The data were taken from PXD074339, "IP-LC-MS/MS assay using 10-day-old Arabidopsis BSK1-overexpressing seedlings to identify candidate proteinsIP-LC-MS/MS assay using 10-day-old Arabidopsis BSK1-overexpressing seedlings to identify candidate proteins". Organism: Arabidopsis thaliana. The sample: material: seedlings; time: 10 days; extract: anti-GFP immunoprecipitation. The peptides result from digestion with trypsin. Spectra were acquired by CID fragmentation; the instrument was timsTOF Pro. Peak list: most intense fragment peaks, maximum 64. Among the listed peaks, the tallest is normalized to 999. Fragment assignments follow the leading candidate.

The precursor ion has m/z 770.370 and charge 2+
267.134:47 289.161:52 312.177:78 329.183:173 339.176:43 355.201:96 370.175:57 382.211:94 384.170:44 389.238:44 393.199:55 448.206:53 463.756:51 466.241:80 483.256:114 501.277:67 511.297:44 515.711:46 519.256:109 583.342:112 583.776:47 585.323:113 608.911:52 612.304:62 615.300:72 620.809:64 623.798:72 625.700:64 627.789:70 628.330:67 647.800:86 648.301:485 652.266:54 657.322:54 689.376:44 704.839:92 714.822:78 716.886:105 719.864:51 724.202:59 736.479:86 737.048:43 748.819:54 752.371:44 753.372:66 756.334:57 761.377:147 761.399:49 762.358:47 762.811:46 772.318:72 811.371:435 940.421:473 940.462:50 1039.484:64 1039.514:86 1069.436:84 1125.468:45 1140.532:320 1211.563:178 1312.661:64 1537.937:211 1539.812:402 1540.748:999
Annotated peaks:
y2: 289.161
y4: 519.256
y5: 648.301
y6: 811.371
y7: 940.421
y8: 1039.484
y9: 1140.532
y10: 1211.563
b3: 329.183
b5: 501.277
y11-18^2: 647.800
y12-18^2: 704.839
b4-18: 382.211
b5-18: 483.256
parent-18^2: 761.377
Top candidate: INTATVEYETENR (very strong, 99%)
Modified residues: none
Intensity explained: 39%
Cleavages seen: 8 of 12
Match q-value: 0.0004
Order not shown by the fragments: I1-T3, T10-E11, N12-R13